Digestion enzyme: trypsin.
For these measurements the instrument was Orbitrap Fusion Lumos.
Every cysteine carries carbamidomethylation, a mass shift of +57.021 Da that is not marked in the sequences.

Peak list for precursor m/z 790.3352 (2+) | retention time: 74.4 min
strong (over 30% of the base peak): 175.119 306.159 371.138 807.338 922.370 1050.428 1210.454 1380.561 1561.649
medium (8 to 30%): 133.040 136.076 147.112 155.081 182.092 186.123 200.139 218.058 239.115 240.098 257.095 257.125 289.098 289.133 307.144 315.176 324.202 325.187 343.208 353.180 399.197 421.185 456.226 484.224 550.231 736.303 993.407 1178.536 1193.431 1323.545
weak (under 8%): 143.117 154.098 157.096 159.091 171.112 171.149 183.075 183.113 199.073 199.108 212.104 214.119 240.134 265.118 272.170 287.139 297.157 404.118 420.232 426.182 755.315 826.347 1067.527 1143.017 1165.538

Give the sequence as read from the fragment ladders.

The precursor appears at m/z 790.3352 with charge 2+; its neutral mass is 1578.656 Da.

Reading the y ions from the C-terminus, with water plus a proton (19.018) as the start:
y1 175.119: +156.101 = R
y2 306.159: +131.040 = M
y3 421.185: +115.026 = D
y4 550.231: +129.046 = E
y5 736.303: +186.072 = W
y6 807.338: +71.035 = A
y7 922.370: +115.032 = D
y8 993.407: +71.037 = A
y9 1050.428: +57.021 = G
y10 1210.454: +160.026 = C(+57.02)
y11 1323.545: +113.091 = L/I
y12 1380.561: +57.016 = G
From the final y ion to the full peptide (MH+): 199.10 = tentatively A + Q, order unknown

These steps get as far as [199.10 Da]GLCGADAWEDMR, leaving the gaps open. Mass does not tell L from I, so L stands for either.

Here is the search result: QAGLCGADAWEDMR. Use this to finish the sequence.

199.10 Da is QA, whose residues add up to 199.096.
Its calculated mass is 1578.656 Da, and the precursor gives 1578.656.

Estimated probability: 99%
Fragment matches:
- 1050.43: y9
- 306.16: y2
- 807.34: y6
- 1210.45: y10
- 1380.56: y12
- 175.12: y1
- 922.37: y7
- 736.30: y5
- 257.13: b3
- 993.41: y8
- 421.19: y3
- 1193.43: y10-17
- 550.23: y4
- 353.18: b4-17
- 239.12: b3-18
- 182.09: b2-18
- 1323.55: y11
- 240.10: b3-17
- 289.13: y2-17
- 289.10: internal CGA
- 218.06: internal CG
- 826.35: b9-18
- 143.12: internal GL-28
- 755.32: b8-18
- 159.09: immonium W
- 171.11: internal GL
- 183.08: b2-17